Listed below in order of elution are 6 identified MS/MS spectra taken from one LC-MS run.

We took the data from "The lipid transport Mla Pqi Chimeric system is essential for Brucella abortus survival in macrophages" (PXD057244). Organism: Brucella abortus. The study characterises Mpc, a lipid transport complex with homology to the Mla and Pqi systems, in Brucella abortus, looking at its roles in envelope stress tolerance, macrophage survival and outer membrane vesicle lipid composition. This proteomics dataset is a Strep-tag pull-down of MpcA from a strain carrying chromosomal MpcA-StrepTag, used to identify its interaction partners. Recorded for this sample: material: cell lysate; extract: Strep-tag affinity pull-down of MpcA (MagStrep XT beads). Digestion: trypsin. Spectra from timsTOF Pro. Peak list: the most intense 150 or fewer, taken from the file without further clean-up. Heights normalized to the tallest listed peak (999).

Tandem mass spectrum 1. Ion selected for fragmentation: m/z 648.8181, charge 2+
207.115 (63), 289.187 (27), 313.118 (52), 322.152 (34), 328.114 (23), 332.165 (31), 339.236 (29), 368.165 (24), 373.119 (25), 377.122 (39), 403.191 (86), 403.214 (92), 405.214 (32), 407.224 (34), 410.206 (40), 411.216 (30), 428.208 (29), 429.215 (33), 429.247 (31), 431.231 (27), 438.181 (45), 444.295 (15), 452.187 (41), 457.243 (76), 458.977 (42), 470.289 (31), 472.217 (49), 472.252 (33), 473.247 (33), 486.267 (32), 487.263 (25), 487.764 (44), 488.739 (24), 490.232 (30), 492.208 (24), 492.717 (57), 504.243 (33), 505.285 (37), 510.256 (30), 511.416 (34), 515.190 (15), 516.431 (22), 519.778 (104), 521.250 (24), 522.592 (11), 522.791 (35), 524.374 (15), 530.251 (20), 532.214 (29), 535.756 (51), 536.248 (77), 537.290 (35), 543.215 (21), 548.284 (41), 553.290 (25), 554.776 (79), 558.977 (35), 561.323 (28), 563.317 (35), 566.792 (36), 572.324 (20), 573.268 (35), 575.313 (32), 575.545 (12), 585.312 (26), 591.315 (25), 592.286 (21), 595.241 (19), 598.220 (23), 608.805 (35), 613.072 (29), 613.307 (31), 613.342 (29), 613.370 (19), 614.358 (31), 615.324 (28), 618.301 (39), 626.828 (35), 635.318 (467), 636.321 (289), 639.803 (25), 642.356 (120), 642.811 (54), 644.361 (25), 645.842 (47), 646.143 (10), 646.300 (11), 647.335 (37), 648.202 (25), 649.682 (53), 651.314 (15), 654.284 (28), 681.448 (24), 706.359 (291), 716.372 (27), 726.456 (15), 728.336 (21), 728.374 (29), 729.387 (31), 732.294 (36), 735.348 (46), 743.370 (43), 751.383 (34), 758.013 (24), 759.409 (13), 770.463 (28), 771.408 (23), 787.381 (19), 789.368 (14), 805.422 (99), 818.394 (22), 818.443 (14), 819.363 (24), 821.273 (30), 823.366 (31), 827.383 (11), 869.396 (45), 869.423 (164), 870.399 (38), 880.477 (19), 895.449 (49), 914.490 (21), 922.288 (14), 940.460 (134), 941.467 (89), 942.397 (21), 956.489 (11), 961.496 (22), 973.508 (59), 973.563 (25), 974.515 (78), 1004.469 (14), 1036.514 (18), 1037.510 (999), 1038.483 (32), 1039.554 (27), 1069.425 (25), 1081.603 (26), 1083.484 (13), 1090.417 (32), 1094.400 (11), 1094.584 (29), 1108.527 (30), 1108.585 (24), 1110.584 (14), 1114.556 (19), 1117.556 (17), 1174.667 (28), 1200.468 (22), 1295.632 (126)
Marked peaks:
322.152 → y2 +M(ox)R
536.248 → y4 +VD
635.318 → y5 +V
706.359 → y6 +A
869.423 → y7 +Y
940.460 → y8 +A
1037.510 → y9 +P
1108.527 → y10 +A
554.776 → y10^2+
428.208 → b5
472.252 → y4-CH4SO
618.301 → y5-NH3
642.356 → y6-CH4SO
805.422 → y7-CH4SO
973.508 → y9-CH4SO
510.256 → y9-H2O^2+
410.206 → b5-H2O
573.268 → b6-H2O
743.370 → b8-H2O
639.803 → precursor-H2O^2+
405.214 → internal-AYAV
636.321 → y5 13C
941.467 → y8 13C
Proposed peptides: {"TSAPAYAVVDM(ox)R": 0.99}
Calculated mass: 1295.6180 Da
Precursor mass error: +2.8 ppm
Share of listed intensity explained: 45%

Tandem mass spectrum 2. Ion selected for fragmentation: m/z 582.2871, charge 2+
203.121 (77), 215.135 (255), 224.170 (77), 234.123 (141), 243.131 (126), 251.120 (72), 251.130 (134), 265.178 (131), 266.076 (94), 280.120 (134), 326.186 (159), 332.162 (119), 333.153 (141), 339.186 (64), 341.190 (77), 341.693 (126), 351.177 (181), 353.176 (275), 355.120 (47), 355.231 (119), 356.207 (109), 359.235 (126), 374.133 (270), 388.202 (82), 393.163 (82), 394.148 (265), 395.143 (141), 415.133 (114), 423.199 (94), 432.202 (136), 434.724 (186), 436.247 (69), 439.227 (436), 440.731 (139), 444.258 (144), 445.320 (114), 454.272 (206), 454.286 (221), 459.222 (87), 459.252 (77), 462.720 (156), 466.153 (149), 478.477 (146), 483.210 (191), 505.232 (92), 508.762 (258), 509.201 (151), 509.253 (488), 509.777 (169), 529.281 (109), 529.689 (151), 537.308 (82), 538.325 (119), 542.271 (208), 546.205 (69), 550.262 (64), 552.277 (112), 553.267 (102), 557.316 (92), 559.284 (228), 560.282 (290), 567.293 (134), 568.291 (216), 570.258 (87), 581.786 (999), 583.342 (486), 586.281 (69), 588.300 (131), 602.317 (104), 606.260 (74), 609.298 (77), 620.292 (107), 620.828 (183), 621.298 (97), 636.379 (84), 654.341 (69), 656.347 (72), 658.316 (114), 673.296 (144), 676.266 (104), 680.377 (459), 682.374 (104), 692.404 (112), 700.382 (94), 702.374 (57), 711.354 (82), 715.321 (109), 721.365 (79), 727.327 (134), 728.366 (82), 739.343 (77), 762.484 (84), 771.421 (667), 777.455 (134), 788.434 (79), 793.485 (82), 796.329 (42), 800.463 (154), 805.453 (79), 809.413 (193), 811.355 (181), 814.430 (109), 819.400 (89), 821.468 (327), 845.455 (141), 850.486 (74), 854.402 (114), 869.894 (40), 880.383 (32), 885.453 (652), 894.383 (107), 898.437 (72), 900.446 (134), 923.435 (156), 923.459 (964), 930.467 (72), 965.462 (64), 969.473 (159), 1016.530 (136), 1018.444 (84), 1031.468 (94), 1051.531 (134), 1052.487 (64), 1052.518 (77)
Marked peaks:
341.190 → y3 +HGK
454.272 → y4 +L
700.382 → y6 +VM(ox)
771.421 → y7 +A
885.453 → y8 +N
508.762 → y9^2+ +M
393.163 → b3 +FMN
636.379 → y6-CH4SO
821.468 → y8-CH4SO
434.724 → y8-NH3^2+
251.120 → a2
Proposed peptides: {"FMNAVM(ox)LHGK": 0.90}
Calculated mass: 1162.5627 Da
Precursor mass error: -2.6 ppm
Share of listed intensity explained: 14%

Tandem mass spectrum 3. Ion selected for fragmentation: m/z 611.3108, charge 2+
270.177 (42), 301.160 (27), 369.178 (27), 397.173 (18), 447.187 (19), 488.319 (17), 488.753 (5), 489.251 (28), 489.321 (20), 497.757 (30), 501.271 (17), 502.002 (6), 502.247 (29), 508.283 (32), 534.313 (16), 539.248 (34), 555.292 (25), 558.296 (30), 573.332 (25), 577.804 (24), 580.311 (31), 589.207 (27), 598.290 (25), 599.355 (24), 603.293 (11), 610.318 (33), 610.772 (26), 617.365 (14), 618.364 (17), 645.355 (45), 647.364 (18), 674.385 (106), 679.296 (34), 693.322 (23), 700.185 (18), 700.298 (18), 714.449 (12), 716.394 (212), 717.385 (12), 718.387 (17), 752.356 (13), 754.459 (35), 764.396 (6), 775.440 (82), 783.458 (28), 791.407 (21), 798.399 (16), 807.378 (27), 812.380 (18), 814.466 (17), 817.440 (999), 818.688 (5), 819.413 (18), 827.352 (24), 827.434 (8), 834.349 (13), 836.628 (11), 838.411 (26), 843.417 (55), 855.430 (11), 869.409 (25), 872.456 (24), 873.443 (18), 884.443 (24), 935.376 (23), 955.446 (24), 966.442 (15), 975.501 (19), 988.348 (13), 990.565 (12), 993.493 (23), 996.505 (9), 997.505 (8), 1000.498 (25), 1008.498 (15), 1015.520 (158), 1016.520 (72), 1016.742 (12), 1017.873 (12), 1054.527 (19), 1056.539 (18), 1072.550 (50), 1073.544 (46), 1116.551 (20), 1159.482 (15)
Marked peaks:
488.319 → y4
617.365 → y5 +E
674.385 → y6 +G
775.440 → y7 +T
993.493 → y9 +AM(ox)
447.187 → b4
599.355 → y5-H2O
975.501 → y9-H2O
Proposed peptides: {"DIAM(ox)TGEVTLR": 0.90}
Calculated mass: 1220.6071 Da
Precursor mass error: -0.0 ppm
Share of listed intensity explained: 9%

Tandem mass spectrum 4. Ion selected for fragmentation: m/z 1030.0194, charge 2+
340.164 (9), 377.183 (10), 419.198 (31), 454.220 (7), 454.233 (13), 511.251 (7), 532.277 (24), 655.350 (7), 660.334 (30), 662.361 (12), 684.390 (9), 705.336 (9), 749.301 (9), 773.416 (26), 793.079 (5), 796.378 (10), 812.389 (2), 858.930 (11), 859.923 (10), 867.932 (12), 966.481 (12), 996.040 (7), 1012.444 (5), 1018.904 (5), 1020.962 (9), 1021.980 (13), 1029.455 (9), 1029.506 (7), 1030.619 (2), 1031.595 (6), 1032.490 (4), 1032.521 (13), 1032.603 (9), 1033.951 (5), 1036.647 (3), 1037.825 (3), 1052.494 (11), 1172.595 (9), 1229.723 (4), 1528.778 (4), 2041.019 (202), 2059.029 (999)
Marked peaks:
532.277 → y4
660.334 → y5 +Q
773.416 → y6 +I
1172.595 → y9 +YHV
454.233 → b4
858.930 → y14-NH3^2+
812.389 → b7-H2O
1032.490 → b9-H2O
2059.029 → precursor
Proposed peptides: {"EPVQTQFGYHVIQLEDR": 0.90}
Calculated mass: 2058.0171 Da
Precursor mass error: +3.5 ppm
Share of listed intensity explained: 70%

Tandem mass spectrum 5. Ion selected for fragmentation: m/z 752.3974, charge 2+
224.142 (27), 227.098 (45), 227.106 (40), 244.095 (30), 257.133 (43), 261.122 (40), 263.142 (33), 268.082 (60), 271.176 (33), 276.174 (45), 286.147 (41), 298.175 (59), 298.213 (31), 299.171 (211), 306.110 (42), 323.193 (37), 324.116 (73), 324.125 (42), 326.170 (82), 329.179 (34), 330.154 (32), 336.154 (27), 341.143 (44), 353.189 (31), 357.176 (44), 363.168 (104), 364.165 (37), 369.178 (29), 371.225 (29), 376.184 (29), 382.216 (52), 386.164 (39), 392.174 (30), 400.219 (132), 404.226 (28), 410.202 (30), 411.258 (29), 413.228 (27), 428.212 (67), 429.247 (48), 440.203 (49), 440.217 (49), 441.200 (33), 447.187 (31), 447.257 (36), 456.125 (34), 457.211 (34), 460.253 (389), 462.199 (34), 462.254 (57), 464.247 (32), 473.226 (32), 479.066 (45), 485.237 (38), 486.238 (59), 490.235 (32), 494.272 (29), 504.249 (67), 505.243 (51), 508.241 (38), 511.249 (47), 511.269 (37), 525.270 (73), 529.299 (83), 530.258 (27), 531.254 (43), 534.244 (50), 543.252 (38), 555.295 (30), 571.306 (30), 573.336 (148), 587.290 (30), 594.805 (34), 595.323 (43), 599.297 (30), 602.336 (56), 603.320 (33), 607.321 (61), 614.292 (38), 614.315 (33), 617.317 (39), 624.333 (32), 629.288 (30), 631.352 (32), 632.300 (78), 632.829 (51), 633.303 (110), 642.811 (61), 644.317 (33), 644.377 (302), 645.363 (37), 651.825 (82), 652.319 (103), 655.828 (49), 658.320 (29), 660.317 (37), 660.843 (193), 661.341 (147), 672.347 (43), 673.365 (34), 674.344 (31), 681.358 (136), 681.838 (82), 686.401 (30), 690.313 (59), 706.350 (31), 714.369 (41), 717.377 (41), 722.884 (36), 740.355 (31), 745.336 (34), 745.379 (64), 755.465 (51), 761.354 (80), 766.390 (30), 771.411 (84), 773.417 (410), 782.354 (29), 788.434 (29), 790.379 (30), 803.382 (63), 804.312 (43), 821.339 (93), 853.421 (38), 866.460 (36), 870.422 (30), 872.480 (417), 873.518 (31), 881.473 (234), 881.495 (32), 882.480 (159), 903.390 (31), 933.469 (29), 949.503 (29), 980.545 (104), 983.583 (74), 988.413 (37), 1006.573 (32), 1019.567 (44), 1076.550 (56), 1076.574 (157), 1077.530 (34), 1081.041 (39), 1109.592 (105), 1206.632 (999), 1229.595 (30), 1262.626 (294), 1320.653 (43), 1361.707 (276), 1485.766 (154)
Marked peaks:
460.253 → y5
573.336 → y6 +I
644.377 → y7 +A
773.417 → y8 +E
872.480 → y9 +V
1019.567 → y10 +F
1076.574 → y11 +G
603.320 → y12^2+ +E
1262.626 → y13 +G
1361.707 → y14 +V
681.358 → y14^2+
299.171 → b4
428.212 → b5 +E
485.237 → b6 +G
632.300 → b7 +F
1229.595 → b13
594.805 → y12-NH3^2+
672.347 → y14-H2O^2+
224.142 → b3-H2O
410.202 → b5-H2O
614.292 → b7-H2O
271.176 → a4
400.219 → a5
244.095 → internal-GEG
357.176 → internal-AVGE
376.184 → internal-FVE
Proposed peptides: {"AAVGEGFVEAIGQAGK": 0.99}
Calculated mass: 1502.7729 Da
Precursor mass error: +4.9 ppm
Share of listed intensity explained: 32%
Probably mixed in: AINPEVFSSLQATK (2+, m/z 752.90): y4 447.257, b5 525.270, b6 624.333, y8 881.473, y9 980.545, y10 1109.592, y11 1206.632

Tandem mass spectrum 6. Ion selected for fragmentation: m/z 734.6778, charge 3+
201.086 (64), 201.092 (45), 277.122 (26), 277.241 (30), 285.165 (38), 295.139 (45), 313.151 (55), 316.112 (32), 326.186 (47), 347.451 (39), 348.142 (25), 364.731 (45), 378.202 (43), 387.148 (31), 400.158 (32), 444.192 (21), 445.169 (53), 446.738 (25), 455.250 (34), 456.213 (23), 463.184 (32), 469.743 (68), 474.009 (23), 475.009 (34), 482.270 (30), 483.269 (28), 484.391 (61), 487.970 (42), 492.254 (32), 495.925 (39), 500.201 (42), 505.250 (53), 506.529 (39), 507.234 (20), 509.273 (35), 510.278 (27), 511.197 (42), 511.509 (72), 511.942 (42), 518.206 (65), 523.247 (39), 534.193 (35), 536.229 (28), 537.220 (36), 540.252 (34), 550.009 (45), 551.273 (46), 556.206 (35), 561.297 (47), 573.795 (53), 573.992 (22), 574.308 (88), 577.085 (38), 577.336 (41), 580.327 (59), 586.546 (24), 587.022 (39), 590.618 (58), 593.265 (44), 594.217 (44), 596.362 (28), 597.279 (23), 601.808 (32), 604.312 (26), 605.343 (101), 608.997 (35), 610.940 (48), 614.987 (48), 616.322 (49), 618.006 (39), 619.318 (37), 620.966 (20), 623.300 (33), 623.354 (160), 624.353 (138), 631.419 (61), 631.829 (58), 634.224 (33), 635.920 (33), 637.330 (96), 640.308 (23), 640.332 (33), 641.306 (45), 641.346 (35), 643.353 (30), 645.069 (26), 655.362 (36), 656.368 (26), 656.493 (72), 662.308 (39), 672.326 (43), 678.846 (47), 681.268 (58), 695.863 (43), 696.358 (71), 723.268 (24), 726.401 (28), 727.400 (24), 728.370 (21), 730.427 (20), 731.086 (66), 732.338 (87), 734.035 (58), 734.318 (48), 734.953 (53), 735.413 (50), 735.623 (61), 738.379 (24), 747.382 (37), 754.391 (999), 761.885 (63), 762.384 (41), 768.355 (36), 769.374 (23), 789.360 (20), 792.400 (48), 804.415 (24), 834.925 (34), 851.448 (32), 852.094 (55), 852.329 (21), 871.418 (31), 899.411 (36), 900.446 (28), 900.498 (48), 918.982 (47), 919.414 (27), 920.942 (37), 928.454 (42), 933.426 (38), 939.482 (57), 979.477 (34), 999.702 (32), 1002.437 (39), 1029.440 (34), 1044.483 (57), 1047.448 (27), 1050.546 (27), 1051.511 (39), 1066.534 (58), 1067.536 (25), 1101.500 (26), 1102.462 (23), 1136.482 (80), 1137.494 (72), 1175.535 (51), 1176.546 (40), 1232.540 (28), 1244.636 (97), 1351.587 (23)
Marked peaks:
348.142 → y3 +EEA
681.268 → y6 +FEG
1136.482 → y10
1351.587 → y12 +SQ
623.354 → b6
754.391 → b7 +M
851.448 → b8 +P
469.743 → b9^2+ +S
1066.534 → b10 +Q
631.829 → b12^2+ +PV
695.863 → b13^2+ +Q
834.925 → b15^2+ +MF
201.086 → y2-H2O
387.148 → y4-H2O
492.254 → b5-H2O
605.343 → b6-H2O
573.795 → b11-NH3^2+
1244.636 → b12-H2O
726.401 → a7
295.139 → internal-PSQ-H2O
313.151 → internal-PSQ
316.112 → internal-EGE
444.192 → internal-MPSQ
463.184 → internal-FEGE
509.273 → internal-PSQPV
637.330 → internal-PSQPVQ
732.338 → internal-PVQMFE
727.400 → a7 13C
1067.536 → b10 13C
1137.494 → y10 13C
Proposed peptides: {"HAISTIMPSQPVQMFEGEEA": 0.90}
Calculated mass: 2201.0133 Da
Precursor mass error: -0.8 ppm
Share of listed intensity explained: 35%